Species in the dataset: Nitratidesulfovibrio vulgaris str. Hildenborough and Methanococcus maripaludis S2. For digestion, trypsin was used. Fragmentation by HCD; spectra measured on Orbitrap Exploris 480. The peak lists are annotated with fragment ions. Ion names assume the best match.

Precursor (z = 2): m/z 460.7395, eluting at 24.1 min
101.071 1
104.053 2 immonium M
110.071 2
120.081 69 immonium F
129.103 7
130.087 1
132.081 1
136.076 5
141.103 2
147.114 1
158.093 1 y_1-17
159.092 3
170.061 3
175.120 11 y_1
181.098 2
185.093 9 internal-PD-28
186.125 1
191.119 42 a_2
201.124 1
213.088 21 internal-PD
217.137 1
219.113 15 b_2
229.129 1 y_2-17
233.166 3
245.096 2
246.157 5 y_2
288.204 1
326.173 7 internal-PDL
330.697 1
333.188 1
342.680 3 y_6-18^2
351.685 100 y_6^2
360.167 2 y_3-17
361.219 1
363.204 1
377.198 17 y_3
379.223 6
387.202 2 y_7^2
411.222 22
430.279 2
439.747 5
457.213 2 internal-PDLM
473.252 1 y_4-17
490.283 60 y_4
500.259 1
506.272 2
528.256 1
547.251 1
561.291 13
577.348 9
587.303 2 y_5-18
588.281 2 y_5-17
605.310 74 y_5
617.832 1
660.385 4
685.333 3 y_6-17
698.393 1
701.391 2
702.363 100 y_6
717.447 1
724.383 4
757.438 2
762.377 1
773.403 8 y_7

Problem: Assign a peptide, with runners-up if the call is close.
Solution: FAPDLMAR
Estimated confidence: high, 99%
Next best: n/a

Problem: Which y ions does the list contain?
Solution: y1, y2, y3, y4, y5, y6 and y7.

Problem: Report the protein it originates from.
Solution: glycogen phosphorylase (DVU_2349, Q729K1, Nitratidesulfovibrio vulgaris), residues 324 to 331.